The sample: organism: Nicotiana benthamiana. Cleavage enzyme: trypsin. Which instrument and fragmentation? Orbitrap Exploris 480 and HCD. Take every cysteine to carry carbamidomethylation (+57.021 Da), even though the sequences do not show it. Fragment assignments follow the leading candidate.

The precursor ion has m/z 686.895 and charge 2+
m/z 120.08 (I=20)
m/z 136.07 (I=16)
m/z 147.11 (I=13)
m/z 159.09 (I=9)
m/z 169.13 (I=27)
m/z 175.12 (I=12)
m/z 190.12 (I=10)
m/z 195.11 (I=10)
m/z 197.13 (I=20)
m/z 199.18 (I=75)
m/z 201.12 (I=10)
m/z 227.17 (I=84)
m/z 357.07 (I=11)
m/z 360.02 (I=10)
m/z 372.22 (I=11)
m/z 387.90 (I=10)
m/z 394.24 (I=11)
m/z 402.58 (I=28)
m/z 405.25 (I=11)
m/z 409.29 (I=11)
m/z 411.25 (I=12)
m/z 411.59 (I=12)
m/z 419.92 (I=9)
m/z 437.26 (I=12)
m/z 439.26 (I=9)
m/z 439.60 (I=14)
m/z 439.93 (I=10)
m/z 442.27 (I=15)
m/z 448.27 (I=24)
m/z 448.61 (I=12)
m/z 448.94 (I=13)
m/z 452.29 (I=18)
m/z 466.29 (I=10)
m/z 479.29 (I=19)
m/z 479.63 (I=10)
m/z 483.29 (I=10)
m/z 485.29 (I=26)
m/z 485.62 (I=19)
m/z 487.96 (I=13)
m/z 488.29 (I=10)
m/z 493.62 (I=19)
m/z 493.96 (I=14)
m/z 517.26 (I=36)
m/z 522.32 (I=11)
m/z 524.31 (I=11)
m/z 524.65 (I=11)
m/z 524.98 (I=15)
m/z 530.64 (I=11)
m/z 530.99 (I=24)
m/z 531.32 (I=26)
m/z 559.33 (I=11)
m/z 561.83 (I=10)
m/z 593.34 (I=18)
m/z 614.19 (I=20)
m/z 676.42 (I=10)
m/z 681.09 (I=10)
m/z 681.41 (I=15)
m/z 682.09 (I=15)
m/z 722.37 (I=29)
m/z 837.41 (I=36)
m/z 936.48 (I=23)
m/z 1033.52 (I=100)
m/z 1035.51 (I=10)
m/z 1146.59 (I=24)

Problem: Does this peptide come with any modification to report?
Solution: No modifications to list.

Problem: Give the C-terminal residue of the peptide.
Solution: Arginine (R)

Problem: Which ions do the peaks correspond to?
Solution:
y_1 +R 175.12
y_5 593.34
y_6 +E 722.37
y_7 +D 837.41
y_8 +V 936.48
y_9 +P 1033.52
y_9²⁺ 517.26
y_10 +L 1146.59
b_2 +IL 227.17
a_2 199.18
imm. Y 136.07

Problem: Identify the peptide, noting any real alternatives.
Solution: ILLPVDEYVVGR
Estimated probability: 99%

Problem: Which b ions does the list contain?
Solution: b2.

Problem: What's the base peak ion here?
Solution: That's y_9 at m/z 1033.52, in other words the last 9 residues (PVDEYVVGR), charge 1+.

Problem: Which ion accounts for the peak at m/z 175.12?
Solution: The ion observed at m/z 175.12 is y_1. It represents the last residue (R), charge 1+.

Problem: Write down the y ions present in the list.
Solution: y1, y5, y6, y7, y8, y9 and y10.